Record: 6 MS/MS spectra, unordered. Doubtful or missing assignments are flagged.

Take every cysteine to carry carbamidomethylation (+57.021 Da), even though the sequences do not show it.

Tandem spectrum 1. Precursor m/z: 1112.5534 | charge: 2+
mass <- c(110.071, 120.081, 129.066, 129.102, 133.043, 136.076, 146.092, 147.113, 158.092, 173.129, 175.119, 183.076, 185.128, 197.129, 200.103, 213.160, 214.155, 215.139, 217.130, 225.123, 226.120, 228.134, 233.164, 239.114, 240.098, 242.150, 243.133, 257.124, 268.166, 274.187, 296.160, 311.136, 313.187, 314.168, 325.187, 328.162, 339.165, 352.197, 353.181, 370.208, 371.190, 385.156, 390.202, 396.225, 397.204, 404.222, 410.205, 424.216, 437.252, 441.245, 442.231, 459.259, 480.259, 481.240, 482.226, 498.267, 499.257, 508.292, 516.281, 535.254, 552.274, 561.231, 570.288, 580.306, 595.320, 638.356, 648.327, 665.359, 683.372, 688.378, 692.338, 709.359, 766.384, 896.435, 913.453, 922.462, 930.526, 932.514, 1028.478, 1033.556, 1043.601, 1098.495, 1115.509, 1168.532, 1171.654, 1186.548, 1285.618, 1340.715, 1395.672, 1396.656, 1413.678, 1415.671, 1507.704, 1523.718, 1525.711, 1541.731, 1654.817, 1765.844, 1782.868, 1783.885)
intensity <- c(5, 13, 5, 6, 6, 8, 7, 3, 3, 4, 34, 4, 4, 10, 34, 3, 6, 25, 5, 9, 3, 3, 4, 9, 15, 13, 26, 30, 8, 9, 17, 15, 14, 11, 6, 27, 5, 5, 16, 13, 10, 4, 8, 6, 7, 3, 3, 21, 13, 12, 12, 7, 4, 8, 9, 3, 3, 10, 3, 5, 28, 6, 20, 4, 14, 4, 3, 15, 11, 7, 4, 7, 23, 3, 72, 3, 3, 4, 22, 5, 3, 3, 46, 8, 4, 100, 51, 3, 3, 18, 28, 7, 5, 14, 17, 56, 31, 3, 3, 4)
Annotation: 175.119 y1, 274.187 y2, 437.252 y3, 508.292 y4, 595.320 y5, 709.359 y6, 766.384 y7, 913.453 y8, 1028.478 y9, 1115.509 y10, 1186.548 y11, 1285.618 y12, 1413.678 y13, 1541.731 y14, 1654.817 y15, 1782.868 y16, 243.133 b2, 314.168 b3, 442.231 b4, 570.288 b5, 683.372 b6, 158.092 y1-NH3, 692.338 y6-NH3, 896.435 y8-NH3, 1098.495 y10-NH3, 1168.532 y11-H2O, 1395.672 y13-H2O, 1396.656 y13-NH3, 1523.718 y14-H2O, 1765.844 y16-NH3, 225.123 b2-H2O, 296.160 b3-H2O, 424.216 b4-H2O, 552.274 b5-H2O, 665.359 b6-H2O, 922.462 b8-NH3, 215.139 a2, 185.128 internal LA, 200.103 internal AQ, 214.155 internal QI-CO, 228.134 internal QV, 242.150 internal QI, 257.124 internal QQ, 313.187 internal LAQ, 328.162 internal AQQ, 370.208 internal QQI, 441.245 internal LAQQ, 498.267 internal QQIQ, 120.081 imm. F, 136.076 imm. Y, 1783.885 y16 M+1
Match: ELAQQIQQVASDFGNSAYVR
Estimated confidence: 99%
Calculated monoisotopic mass: 2223.0920 Da | Bond coverage: 18 of 19

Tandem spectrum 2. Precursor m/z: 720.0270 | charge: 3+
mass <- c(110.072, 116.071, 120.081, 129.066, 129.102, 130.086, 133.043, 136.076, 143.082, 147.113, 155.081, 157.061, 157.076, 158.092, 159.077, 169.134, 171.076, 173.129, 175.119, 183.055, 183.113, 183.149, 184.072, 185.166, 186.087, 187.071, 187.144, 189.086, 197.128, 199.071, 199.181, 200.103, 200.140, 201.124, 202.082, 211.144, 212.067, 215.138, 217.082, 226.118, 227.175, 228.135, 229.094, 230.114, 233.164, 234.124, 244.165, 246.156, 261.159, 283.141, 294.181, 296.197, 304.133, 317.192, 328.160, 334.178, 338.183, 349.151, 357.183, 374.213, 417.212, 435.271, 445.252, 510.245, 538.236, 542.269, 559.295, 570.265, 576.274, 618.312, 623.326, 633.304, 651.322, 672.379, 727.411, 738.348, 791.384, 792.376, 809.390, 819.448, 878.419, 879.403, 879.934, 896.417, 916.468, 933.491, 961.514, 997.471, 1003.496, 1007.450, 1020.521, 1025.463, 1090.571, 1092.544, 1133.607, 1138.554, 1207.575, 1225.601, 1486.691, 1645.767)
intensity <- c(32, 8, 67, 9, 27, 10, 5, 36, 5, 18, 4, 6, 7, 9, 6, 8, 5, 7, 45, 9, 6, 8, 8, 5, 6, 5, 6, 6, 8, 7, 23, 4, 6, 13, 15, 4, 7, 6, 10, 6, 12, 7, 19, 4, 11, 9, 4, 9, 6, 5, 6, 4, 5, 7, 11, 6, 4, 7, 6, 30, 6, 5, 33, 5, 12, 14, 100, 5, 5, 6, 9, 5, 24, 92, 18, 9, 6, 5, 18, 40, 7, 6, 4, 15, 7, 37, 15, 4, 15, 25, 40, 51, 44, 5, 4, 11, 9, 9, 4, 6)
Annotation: 175.119 y1, 246.156 y2, 317.192 y3, 374.213 y4, 445.252 y5, 559.295 y6, 672.379 y7, 819.448 y8, 933.491 y9, 1020.521 y10, 1133.607 y11, 129.066 b2, 186.087 b3, 538.236 b6, 651.322 b7, 738.348 b8, 809.390 b9, 896.417 b10, 1025.463 b11, 1138.554 b12, 1486.691 b15, 542.269 y6-NH3, 916.468 y9-NH3, 1003.496 y10-NH3, 633.304 b7-H2O, 791.384 b9-H2O, 878.419 b10-H2O, 879.403 b10-NH3, 1007.450 b11-H2O, 1207.575 b13-H2O, 158.092 a3, 510.245 a6, 623.326 a7, 997.471 a11, 143.082 internal AA, 159.077 internal SA, 173.129 internal IS-CO, 183.113 internal IS-H2O, 184.072 internal SN-H2O, 189.086 internal SE-CO, 199.071 internal SE-H2O, 200.103 internal AGA, 200.140 internal LN-CO, 201.124 internal IS, 202.082 internal SN, 217.082 internal SE, 228.135 internal LN, 233.164 internal FL-CO, 261.159 internal FL, 338.183 internal HIS, 349.151 internal SNF, 110.072 imm. H, 120.081 imm. F
Match: GAGNTHISASELSNFLNAGAAR
Estimated confidence: 99%
Calculated monoisotopic mass: 2157.0563 Da | Bond coverage: 18 of 21

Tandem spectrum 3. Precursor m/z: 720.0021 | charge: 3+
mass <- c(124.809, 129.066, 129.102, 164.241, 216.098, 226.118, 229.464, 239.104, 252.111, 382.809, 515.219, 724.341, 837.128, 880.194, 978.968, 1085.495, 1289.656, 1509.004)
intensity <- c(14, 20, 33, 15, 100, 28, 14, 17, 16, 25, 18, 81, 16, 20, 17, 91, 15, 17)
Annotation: 724.341 y6, 1085.495 y9, 216.098 b2, 129.102 y1-H2O, 252.111 internal HN
Match: TNTNNATNNKPYTPNDHNK
Estimated confidence: 60%
Alternatives: none of these (confidence 40%)

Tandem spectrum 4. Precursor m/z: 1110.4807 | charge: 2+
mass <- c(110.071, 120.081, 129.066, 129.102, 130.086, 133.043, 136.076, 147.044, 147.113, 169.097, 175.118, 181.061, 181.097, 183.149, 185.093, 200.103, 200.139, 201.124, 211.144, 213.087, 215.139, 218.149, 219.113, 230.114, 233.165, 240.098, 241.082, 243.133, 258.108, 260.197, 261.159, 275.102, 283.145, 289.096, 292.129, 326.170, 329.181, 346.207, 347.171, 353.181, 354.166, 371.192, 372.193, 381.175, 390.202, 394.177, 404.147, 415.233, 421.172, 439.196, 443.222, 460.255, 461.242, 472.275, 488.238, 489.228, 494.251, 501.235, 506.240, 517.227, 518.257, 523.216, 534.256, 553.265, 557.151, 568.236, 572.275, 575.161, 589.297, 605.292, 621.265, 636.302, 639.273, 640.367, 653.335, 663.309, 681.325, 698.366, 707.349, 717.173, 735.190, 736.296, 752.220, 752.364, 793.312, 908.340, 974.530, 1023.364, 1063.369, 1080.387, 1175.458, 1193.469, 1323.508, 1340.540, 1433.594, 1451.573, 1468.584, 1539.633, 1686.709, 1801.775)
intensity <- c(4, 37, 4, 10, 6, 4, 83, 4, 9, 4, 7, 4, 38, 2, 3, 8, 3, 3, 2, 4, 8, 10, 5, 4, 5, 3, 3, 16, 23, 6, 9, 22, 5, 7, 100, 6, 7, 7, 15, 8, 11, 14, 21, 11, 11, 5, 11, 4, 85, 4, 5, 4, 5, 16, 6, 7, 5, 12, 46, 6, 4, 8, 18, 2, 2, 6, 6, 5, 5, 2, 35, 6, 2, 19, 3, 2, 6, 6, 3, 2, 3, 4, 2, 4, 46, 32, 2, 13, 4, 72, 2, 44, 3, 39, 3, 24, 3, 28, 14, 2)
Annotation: 147.113 y1, 218.149 y2, 346.207 y3, 506.240 y4, 621.265 y5, 736.296 y6, 793.312 y7, 908.340 y8, 1023.364 y9, 1080.387 y10, 1193.469 y11, 1340.540 y12, 1468.584 y13, 1539.633 y14, 1686.709 y15, 292.129 b2, 421.172 b3, 534.256 b4, 681.325 b5, 752.364 b6, 129.102 y1-H2O, 130.086 y1-NH3, 200.139 y2-H2O, 201.124 y2-NH3, 329.181 y3-NH3, 1063.369 y10-NH3, 1175.458 y11-H2O, 1323.508 y12-NH3, 1451.573 y13-NH3, 275.102 b2-NH3, 404.147 b3-NH3, 517.227 b4-NH3, 663.309 b5-H2O, 200.103 internal AQ, 215.139 internal EL-CO, 219.113 internal FA, 230.114 internal QE-CO, 233.165 internal LF-CO, 240.098 internal QE-H2O, 243.133 internal EL, 258.108 internal QE, 261.159 internal LF, 289.096 internal CQ, 347.171 internal FAQ, 353.181 internal QEL-H2O, 371.192 internal QEL, 372.193 internal ELF-H2O, 390.202 internal ELF, 460.255 internal LFAQ, 461.242 internal ELFA, 518.257 internal QELF, 120.081 imm. F, 133.043 imm. C(cam), 136.076 imm. Y
Match: YQELFAQFLGDDGDDCQAK
Estimated confidence: 99%
Calculated monoisotopic mass: 2218.9477 Da | Bond coverage: 17 of 18

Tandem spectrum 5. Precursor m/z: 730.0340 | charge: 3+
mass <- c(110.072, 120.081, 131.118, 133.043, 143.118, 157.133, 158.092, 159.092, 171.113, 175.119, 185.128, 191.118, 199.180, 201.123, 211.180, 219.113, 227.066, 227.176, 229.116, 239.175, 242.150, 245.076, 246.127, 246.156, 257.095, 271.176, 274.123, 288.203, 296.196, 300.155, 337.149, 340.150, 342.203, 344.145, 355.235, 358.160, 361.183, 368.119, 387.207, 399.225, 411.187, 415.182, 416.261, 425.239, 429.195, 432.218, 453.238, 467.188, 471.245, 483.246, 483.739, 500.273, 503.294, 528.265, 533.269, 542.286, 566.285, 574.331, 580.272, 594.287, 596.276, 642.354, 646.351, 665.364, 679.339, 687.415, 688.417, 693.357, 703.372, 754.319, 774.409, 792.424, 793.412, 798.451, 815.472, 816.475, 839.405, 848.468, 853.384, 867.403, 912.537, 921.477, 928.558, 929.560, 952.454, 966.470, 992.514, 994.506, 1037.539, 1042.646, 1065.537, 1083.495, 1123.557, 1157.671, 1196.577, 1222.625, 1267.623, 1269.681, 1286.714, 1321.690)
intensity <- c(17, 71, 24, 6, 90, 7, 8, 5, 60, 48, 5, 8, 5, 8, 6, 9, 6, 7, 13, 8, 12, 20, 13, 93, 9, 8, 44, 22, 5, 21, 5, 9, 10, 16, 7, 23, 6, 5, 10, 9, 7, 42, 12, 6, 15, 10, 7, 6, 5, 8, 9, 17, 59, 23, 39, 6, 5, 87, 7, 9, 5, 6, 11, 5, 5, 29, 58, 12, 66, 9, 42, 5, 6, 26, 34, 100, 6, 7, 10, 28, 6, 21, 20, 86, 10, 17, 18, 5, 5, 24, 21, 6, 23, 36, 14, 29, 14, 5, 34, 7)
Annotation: 175.119 y1, 246.156 y2, 361.183 y3, 432.218 y4, 533.269 y5, 646.351 y6, 703.372 y7, 774.409 y8, 921.477 y9, 992.514 y10, 1123.557 y11, 1222.625 y12, 1321.690 y13, 274.123 b2, 387.207 b3, 867.403 b7, 966.470 b8, 483.739 b8++, 1065.537 b9, 1196.577 b10, 1267.623 b11, 158.092 y1-NH3, 246.127 a2, 839.405 a7, 1037.539 a9, 242.150 internal AGL, 342.203 internal LLD, 344.145 internal LDD, 368.119 internal DDH, 467.188 internal DDHV, 110.072 imm. H, 120.081 imm. F, 133.043 imm. C(cam)
Match: ICLLDDHVVMAFAGLTADAR
Estimated confidence: 99%
Calculated monoisotopic mass: 2187.0816 Da | Bond coverage: 15 of 19

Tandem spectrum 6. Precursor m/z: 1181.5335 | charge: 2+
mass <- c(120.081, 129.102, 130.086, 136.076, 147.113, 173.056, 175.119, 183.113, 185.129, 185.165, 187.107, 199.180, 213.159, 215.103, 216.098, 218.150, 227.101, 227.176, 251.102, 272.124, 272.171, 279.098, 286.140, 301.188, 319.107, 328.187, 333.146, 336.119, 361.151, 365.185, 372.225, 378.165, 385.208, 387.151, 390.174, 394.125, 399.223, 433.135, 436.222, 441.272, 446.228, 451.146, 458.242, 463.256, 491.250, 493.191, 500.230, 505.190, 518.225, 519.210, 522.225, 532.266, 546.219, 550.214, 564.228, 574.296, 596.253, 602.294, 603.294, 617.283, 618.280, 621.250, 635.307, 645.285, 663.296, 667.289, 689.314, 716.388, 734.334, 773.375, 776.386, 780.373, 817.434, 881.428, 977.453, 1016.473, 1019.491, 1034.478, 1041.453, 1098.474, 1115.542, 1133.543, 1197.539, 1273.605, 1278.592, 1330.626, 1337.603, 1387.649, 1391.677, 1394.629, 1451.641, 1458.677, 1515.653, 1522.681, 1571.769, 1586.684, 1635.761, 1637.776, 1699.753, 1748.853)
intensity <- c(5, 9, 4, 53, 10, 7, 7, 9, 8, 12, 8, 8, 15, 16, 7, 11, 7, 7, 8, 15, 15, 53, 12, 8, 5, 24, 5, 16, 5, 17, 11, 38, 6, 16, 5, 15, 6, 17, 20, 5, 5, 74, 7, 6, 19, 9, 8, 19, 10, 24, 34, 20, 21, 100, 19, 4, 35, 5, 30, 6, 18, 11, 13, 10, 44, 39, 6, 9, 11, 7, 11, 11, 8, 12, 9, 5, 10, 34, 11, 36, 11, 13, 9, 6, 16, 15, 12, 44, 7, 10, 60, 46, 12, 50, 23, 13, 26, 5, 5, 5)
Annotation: 147.113 y1, 218.150 y2, 365.185 y3, 436.222 y4, 596.253 y5, 667.289 y6, 780.373 y7, 881.428 y8, 1041.453 y9, 1098.474 y10, 1197.539 y11, 1515.653 y15, 1586.684 y16, 1699.753 y17, 173.056 b2, 336.119 b3, 451.146 b4, 550.214 b5, 663.296 b6, 776.386 b7, 129.102 y1-H2O, 130.086 y1-NH3, 301.188 y3-CH4SO, 372.225 y4-CH4SO, 603.294 y6-CH4SO, 977.453 y9-CH4SO, 1034.478 y10-CH4SO, 1133.543 y11-CH4SO, 1337.603 y13-CH4SO, 1394.629 y14-CH4SO, 1451.641 y15-CH4SO, 1522.681 y16-CH4SO, 1635.761 y17-CH4SO, 1748.853 y18-CH4SO, 433.135 b4-H2O, 645.285 b6-H2O, 635.307 a6, 319.107 internal GCT, 328.187 internal DVI, 361.151 internal GGM[+15.9949]V, 378.165 internal YDV, 394.125 internal DYD, 441.272 internal DVII, 491.250 internal YDVI, 493.191 internal DYDV, 136.076 imm. Y
Match: GDYDVIIAGGGM[+15.9949]VGCTLACAM[+15.9949]AK
Estimated confidence: 99%
Calculated monoisotopic mass: 2361.0473 Da | Bond coverage: 18 of 22

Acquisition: Species in the dataset: Spodoptera frugiperda and Trichoplusia ni. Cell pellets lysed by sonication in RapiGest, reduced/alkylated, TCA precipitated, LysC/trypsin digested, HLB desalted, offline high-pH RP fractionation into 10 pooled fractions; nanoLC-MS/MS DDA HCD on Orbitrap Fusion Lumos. The digestion used trypsin. Note that fragments of known charge are reported as if singly charged.